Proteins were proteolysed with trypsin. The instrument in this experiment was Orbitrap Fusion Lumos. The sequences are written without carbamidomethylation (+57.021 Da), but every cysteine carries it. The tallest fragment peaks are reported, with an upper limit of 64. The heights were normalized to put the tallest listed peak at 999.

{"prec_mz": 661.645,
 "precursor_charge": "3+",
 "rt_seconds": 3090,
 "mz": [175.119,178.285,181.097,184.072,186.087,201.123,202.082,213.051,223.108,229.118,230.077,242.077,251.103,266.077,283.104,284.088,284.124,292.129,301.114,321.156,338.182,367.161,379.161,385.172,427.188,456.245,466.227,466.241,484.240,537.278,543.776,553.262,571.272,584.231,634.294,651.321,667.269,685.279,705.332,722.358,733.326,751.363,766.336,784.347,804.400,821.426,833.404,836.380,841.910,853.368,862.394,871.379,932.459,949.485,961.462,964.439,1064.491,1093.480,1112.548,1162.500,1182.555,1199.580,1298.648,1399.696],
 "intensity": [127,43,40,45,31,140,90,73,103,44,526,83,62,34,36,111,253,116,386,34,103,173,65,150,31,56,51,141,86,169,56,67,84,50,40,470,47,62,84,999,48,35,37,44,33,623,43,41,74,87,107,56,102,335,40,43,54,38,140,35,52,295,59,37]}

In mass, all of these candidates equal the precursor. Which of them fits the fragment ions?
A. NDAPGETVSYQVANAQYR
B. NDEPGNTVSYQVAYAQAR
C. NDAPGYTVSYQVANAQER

Answer: A

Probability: 99%
Marked peaks: 175.12 -> y1, 186.09 -> internal AN, 201.12 -> internal TV, 202.08 -> a2, 213.05 -> b2-17, 223.11 -> internal SY-28, 230.08 -> b2, 251.10 -> internal SY, 283.10 -> b3-18, 284.09 -> b3-17, 284.12 -> internal DAP, 292.13 -> internal YQ, 301.11 -> b3, 321.16 -> y2-17, 338.18 -> y2, 379.16 -> internal SYQ, 385.17 -> internal PGET, 466.24 -> y3, 484.24 -> internal PGETV, 537.28 -> y4, 571.27 -> internal PGETVS, 584.23 -> b6, 634.29 -> y5-17, 651.32 -> y5, 667.27 -> b7-18, 685.28 -> b7, 705.33 -> y6-17, 722.36 -> y6, 766.34 -> b8-18, 784.35 -> b8, 804.40 -> y7-17, 821.43 -> y7, 833.40 -> y15-17^2, 841.91 -> y15^2, 853.37 -> b9-18, 871.38 -> b9, 932.46 -> y8-17, 949.49 -> y8, 1112.55 -> y9, 1162.50 -> b11, 1182.56 -> y10-17, 1199.58 -> y10, 1298.65 -> y11, 1399.70 -> y12